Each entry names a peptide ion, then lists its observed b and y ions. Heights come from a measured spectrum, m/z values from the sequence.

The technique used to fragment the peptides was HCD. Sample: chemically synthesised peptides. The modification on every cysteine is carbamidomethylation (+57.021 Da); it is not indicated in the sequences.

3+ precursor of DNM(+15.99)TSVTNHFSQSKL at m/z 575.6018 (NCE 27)
132.102=15% y1
230.077=37% b2
260.197=11% y2
347.229=9% y3
377.113=26% b3
423.727=6% y7++
478.160=5% b4
480.749=9% y8++
531.272=43% y9++
562.320=17% y5
580.807=34% y10++
624.323=79% y11++
674.846=100% y12++
709.388=19% y6
748.364=55% y13++
846.447=5% y7
960.490=4% y8
1061.537=7% y9

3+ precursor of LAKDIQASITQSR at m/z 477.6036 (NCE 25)
175.119=2% y1
185.128=6% b2
246.132=7% y4++
262.151=7% y2
302.674=6% y5++
313.223=1% b3
335.200=12% b6++
346.190=2% y6++
370.719=8% b7++
381.709=1% y7++
390.210=17% y3
414.235=7% b8++
428.250=4% b4
470.777=1% b9++
491.257=100% y4
521.301=2% b10++
541.334=7% b5
604.341=38% y5
623.841=11% y11++
659.360=14% y12++
669.393=11% b6
691.373=37% y6
740.430=9% b7
762.410=29% y7
827.462=13% b8
890.469=1% y8
940.546=1% b9
1003.553=1% y9
1118.580=1% y10

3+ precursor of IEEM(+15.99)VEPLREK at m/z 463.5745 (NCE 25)
147.113=2% y1
216.632=1% y3++
243.134=31% b2
273.174=1% y4++
276.155=1% y2
321.700=20% y5++
372.177=3% b3
386.222=2% y6++
432.257=3% y3
435.756=4% y7++
509.273=15% y8++
519.212=10% b4
545.341=2% y4
557.284=1% b9++
573.795=89% y9++
618.280=9% b5
621.805=1% b10++
638.316=100% y10++
642.393=52% y5
747.323=1% b6
771.436=7% y6
844.376=1% b7
870.504=5% y7
1017.540=1% y8

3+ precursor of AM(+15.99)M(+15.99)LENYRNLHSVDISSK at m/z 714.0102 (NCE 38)
147.113=95% y1
219.080=70% b2
234.145=67% y2
321.177=100% y3
366.115=26% b3
434.261=55% y4
549.288=31% y5
648.356=37% y6
709.873=12% y12++
735.388=59% y7
766.894=13% y13++
831.416=31% y14++
872.447=20% y8
887.958=22% y15++
961.475=11% y16++